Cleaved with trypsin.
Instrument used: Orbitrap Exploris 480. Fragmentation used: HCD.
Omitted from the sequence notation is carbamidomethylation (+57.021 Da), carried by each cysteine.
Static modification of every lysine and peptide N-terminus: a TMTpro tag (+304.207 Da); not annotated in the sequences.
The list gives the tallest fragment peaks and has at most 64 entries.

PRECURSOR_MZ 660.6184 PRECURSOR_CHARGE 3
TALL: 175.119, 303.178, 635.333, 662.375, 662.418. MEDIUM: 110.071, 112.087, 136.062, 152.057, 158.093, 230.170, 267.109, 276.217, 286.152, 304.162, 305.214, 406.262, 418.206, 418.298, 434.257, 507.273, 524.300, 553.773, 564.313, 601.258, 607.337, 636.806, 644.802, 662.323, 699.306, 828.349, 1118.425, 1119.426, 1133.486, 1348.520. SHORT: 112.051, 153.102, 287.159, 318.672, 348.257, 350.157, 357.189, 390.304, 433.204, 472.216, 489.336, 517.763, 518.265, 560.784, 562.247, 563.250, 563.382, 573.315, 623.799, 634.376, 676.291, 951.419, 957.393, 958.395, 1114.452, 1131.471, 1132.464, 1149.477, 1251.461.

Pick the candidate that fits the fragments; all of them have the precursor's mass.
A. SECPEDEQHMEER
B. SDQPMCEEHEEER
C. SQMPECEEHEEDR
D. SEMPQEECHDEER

Answer: B, SDQPMCEEHEEER. Totals of matched b and y ions: 4 for A, 10 for B, 1 for C and 3 for D.

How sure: almost certain, 99%
Annotation: [(175.119, "y1"), (304.162, "y2"), (433.204, "y3"), (562.247, "y4"), (699.306, "y5"), (350.157, "y5^2"), (828.349, "y6"), (957.393, "y7"), (507.273, "b2"), (635.333, "b3"), (158.093, "y1-NH3"), (286.152, "y2-H2O"), (607.337, "a3"), (110.071, "imm. H"), (112.087, "imm. R-NH3"), (305.214, "tag ion")]